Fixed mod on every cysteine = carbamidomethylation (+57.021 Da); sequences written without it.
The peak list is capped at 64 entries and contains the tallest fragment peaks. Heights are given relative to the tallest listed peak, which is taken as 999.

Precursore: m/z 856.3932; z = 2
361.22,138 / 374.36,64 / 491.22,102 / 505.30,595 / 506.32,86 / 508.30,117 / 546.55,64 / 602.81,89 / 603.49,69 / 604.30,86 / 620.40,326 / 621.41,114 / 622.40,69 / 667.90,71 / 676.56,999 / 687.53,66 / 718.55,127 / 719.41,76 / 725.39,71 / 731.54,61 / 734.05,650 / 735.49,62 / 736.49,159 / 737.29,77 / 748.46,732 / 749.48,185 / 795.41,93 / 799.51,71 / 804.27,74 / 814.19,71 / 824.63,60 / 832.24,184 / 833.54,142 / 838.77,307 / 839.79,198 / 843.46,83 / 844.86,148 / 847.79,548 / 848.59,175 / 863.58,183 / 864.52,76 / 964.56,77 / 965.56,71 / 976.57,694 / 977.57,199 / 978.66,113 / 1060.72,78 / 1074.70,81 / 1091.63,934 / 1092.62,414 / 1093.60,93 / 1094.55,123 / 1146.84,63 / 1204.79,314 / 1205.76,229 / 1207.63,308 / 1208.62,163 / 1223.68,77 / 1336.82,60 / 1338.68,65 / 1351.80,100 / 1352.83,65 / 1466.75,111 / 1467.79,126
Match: NMDFLDIDKDMAQR
Conf.: 99%
Formula: C71H114N20O25S2 | Calculated mass: 1710.7705 Da | Matched intensity: 72% | Bond coverage: 11 of 13 | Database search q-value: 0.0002 | Species: Staphylococcus aureus | Measured neutral mass: 1710.772 Da | Order not shown by the fragments: A12-R14
Ion assignments:
676.56 → y11²⁺
1091.63 → y9
748.46 → y6
976.57 → y8
734.05 → y12²⁺
505.30 → y4
847.79 → precursor-H2O²⁺
620.40 → y5
1204.79 → y10
1207.63 → b10
1205.76 → y10+i
977.57 → y8+i
749.48 → y6+i
863.58 → y7
1208.62 → b10+i
736.49 → b6
361.22 → b3
1467.79 → y12+i
508.30 → b4
621.41 → b5
1466.75 → y12
491.22 → b4-NH3
1351.80 → y11
602.81 → y10²⁺
604.30 → b5-NH3
506.32 → y4+i
964.56 → b8
864.52 → y7+i
799.51 → y13²⁺
1352.83 → y11+i
1338.68 → b11
374.36 → y3
546.55 → y9²⁺
731.54 → y6-NH3

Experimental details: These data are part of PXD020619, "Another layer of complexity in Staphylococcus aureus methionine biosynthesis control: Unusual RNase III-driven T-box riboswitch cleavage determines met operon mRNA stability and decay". Biological source: Staphylococcus aureus subsp. aureus str. Newman. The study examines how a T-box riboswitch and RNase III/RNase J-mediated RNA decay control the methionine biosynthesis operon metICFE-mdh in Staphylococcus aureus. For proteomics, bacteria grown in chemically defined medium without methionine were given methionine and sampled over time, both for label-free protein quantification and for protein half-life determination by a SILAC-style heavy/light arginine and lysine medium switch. Peptides were generated by digestion with trypsin. Precursors were fragmented using CID. MS2 resolution: low (0.5 m/z tolerance).